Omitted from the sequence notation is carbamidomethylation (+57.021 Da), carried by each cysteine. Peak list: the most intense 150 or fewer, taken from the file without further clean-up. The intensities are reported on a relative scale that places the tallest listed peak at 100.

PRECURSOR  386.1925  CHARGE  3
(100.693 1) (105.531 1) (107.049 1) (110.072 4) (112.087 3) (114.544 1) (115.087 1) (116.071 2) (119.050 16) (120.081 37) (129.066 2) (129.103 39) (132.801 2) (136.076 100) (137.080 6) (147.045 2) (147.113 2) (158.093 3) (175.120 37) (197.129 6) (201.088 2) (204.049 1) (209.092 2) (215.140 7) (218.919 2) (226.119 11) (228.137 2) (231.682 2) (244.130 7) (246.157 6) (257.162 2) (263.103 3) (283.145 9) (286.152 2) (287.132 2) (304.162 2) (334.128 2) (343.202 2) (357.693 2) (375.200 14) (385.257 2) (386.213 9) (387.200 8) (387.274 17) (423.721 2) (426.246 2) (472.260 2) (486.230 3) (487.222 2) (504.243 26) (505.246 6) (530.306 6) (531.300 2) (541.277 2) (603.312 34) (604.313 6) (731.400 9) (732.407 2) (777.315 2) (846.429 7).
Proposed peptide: YFDKVEAER (prob. 99%)
Mods: none
Bond coverage: 7 of 8
Protein: Heat shock protein hsp88 (hsp88, O74225)
Protein positions: 646-654
Organism: Neurospora crassa
Matched peaks:
y1+ 175.120
y2+ 304.162
y3+ 375.200
y4+ 504.243
y5+ 603.312
y6+ 731.400
y7+ 846.429
y7++ 423.721
y1-NH3+ 158.093
y2-H2O+ 286.152
y4-H2O+ 486.230
y6-NH3++ 357.693
a2+ 283.145
internal-EA 201.088
internal-DK 244.130
internal-FD 263.103
immonium R-NH3 112.087
immonium F 120.081
immonium Y 136.076
immonium Y M+1 137.080
y4+ M+1 505.246
y5+ M+1 604.313
y6+ M+1 732.407

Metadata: The sample was sourced from Neurospora crassa. Experimental condition: strain: FGSC 2489; genotype: wild type; medium: Vogel's salts, pre-grown on 2% sucrose; treatment: cellobiose; dose: 0.5%; time: 2 minute. The peptides come from proteins digested with trypsin. Mass spectrometer used: Q Exactive.